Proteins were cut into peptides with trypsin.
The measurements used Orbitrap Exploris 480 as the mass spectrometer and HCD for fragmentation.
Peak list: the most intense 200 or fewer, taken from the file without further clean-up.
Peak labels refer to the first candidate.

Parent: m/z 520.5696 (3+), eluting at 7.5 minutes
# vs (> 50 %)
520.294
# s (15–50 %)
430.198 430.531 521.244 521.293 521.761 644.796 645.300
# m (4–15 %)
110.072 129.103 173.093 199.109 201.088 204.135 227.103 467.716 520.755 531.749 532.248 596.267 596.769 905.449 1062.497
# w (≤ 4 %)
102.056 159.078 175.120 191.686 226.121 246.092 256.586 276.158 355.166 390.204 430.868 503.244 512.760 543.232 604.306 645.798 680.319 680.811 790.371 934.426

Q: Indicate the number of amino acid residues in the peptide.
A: Its length is 16 residues.

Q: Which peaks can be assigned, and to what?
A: y2 (204.14) | y5 (604.31) | y7 (790.37) | y9 (934.43) | y9 2+ (467.72) | y11 (1062.50) | y11 2+ (531.75) | y12 2+ (596.27) | y13 2+ (644.80) | y14 2+ (680.32) | b2 (201.09) | y1-H2O (129.10) | y8-H2O 2+ (430.20) | a1 (102.06) | a2 (173.09) | internal PE-CO (199.11) | internal PE (227.10) | y11 2+ isotope (532.25) | y12 2+ isotope (596.77) | y13 2+ isotope (645.30) | y13 2+ 2nd isotope (645.80)

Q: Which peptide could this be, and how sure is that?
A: EAAPEGAGSGEERDGK
Est. probability: 99%
Lower-ranked matches: none in contention

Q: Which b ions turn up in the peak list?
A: b2.